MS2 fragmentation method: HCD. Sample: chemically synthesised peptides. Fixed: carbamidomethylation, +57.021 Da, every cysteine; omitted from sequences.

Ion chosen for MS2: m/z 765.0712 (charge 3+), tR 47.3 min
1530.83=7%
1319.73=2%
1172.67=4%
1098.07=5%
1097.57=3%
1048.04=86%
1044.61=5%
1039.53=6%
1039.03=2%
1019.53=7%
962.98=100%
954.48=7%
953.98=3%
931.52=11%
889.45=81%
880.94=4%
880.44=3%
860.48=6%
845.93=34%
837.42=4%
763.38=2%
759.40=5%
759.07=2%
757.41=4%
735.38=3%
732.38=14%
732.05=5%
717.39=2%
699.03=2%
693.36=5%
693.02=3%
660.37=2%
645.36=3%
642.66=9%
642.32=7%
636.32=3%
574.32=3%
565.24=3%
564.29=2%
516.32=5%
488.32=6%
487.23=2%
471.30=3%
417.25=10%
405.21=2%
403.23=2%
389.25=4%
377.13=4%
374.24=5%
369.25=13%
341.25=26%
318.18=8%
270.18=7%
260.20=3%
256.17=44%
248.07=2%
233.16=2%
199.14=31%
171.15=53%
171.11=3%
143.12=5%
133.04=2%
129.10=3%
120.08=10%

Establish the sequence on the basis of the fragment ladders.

Precursor neutral mass is 2292.192 Da (m/z 765.0712, charge state 3+).

y ladder as read from the C-terminus, with water plus a proton (19.018) as the base:
y2 260.20: +241.18 = a mass that would fit K + L/I
y3 374.24: +114.04 = N
y5 574.32: +200.08 = a mass that would fit A + E
y6 645.36: +71.04 = A
y7 732.38: +87.02 = S
y8 860.48: +128.10 = K
y9 931.52: +71.04 = A
y10 1044.61: +113.09 = L/I
y11 1172.67: +128.06 = Q
y12 1319.73: +147.06 = F
y14 1530.83: +211.10 = a mass that would fit N + P
Gap between the last y ion and the whole peptide (MH+): 762.37 = a gap of unknown composition

b ions read from the N-terminal end; the starting point is a proton (1.007):
b2 199.14: +198.13 = a mass that would fit V + V
b3 256.17: +57.03 = G
b4 369.25: +113.08 = L/I
b5 516.32: +147.07 = F
b7 763.38: +247.06 = a mass that would fit C(+57.02) + S

The steps fix [198.13]GLF[247.06][211.10]FQLAKSA[200.08]N[241.18], where a mass stands for residues that they leave open. Mass does not tell L from I, so L stands for either.

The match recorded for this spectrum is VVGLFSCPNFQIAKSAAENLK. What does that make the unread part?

198.13 = VV (calculated 198.137)
247.06 = SC[+57.0215] (calculated 247.063)
211.10 = PN (calculated 211.096)
200.08 = AE (calculated 200.080)
241.18 = LK (calculated 241.179)
Its calculated mass is 2292.194 Da, and the precursor gives 2292.192.

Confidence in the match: confident, 99%
What each peak is: {"962.98": "y17(2+)", "1048.04": "y19(2+)", "889.45": "y16(2+)", "171.15": "a2", "256.17": "b3", "845.93": "y15(2+)", "199.14": "b2", "341.25": "a4", "732.38": "y7", "369.25": "b4", "931.52": "y9", "417.25": "int. VGLF", "120.08": "imm(F)", "318.18": "int. GLF", "270.18": "int. VGL", "1530.83": "y14", "1019.53": "y18(2+)", "954.48": "y17-17(2+)", "488.32": "a5", "860.48": "y8", "1039.53": "y19-17(2+)", "1044.61": "y10", "516.32": "b5", "374.24": "y3", "143.12": "int. GL-28", "1098.07": "y20(2+) iso1", "759.40": "prec-17(3+)", "732.05": "y20(3+)", "837.42": "y15-17(2+)", "757.41": "y14-17(2+)", "880.94": "y16-17(2+)", "1172.67": "y11", "953.98": "y17-18(2+)", "129.10": "y1-18", "574.32": "y5", "1097.57": "y20(2+)", "645.36": "y6", "171.11": "int. GL", "880.44": "y16-18(2+)", "260.20": "y2", "405.21": "int. GLFS", "660.37": "y12(2+)", "1319.73": "y12", "717.39": "y13(2+)", "699.03": "y19(3+)", "248.07": "int. SC", "759.07": "prec-18(3+)", "133.04": "imm(C(cam))", "763.38": "b7", "1039.03": "y19-18(2+)", "487.23": "int. PNFQ"}